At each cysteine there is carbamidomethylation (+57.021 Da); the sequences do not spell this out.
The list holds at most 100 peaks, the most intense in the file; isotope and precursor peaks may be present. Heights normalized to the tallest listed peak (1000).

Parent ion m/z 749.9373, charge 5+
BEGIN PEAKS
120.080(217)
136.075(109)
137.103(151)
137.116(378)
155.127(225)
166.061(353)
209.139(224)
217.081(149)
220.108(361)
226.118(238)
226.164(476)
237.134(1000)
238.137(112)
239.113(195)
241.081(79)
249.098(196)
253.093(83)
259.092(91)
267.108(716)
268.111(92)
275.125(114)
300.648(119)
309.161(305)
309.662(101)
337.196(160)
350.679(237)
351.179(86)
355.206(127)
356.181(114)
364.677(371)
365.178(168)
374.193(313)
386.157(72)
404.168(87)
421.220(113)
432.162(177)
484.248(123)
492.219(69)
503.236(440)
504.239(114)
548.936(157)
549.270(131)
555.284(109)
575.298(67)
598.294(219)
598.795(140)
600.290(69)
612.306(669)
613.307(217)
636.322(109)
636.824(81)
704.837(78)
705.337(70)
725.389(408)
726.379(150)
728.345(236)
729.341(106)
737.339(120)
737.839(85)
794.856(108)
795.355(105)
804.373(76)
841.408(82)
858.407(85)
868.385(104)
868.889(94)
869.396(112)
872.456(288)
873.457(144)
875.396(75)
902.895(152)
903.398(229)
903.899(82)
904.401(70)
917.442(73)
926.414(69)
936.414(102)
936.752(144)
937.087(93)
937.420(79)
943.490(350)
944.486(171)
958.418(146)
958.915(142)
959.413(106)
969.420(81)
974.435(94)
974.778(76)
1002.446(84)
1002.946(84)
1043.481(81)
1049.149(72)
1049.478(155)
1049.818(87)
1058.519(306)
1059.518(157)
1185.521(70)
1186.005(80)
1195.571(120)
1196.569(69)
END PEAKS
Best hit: VHHEPQLSDK[Label:13C(6)15N(2)]VHNDAQS[Phospho]FDYDHDAFLGAEEAK[Label:13C(6)15N(2)]
Chance of being right: 0.99
Not ruled out: none in contention
Modifications: a heavy SILAC label on K10, phosphorylation on S17 and a heavy SILAC label on K32 | Precursor mass error: +1.3 ppm | Intensity explained: 74% | Protein: Calumenin (CALU, O43852) | Location: 28-59 | Organism: Homo sapiens
Labelled peaks: 120.080 [Imm-F]; 136.075 [Imm-Y]; 137.116 [y1-H2O]; 155.127 [y1]; 209.139 [a2]; 226.118 [int(PQ)]; 226.164 [y2]; 237.134 [b2]; 238.137 [b2 isotope]; 239.113 [int(HE-CO)]; 241.081 [int(EE-H2O)]; 249.098 [int(HE-H2O)]; 253.093 [int(DH)]; 259.092 [int(EE)]; 267.108 [int(HE)]; 268.111 [int(HE) isotope]; 275.125 [int(HH)]; 300.648 [b5++]; 337.196 [y3-H2O]; 351.179 [int(VHN)]; 355.206 [y3]; 356.181 [b3-H2O]; 364.677 [b6++]; 365.178 [b6++ isotope]; 374.193 [b3]; 386.157 [int(HHE-H2O)]; 404.168 [int(HHE)]; 421.220 [b7++]; 484.248 [y4]; 492.219 [int(HEPQ)]; 503.236 [b4]; 504.239 [b4 isotope]; 548.936 [b14+++]; 549.270 [b14+++ isotope]; 555.284 [y5]; 598.294 [y11++]; 598.795 [y11++ isotope]; 600.290 [b5]; 612.306 [y6]; 613.307 [y6 isotope]; 725.389 [y7]; 728.345 [b6]; 729.341 [b6 isotope]; 737.339 [y13++]; 737.839 [y13++ isotope]; 794.856 [y14++]; 795.355 [y14++ isotope]; 868.385 [y15++]; 868.889 [y15++ isotope]; 869.396 [y15++ 2nd isotope]; 872.456 [y8]; 873.457 [y8 isotope]; 902.895 [y16-H3PO4++]; 903.398 [y16-H3PO4++ isotope]; 903.899 [y16-H3PO4++ 2nd isotope]; 904.401 [y16-H3PO4++ 3rd isotope]; 943.490 [y9]; 944.486 [y9 isotope]; 1002.446 [y18-H3PO4++]; 1002.946 [y18-H3PO4++ isotope]; 1043.481 [b9]; 1058.519 [y10]; 1059.518 [y10 isotope]; 1195.571 [y11]; 1196.569 [y11 isotope]

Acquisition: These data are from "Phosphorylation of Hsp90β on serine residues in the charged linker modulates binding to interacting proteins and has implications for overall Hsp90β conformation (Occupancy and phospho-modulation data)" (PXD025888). Taxon: Homo sapiens. Spectra were acquired on Orbitrap Fusion.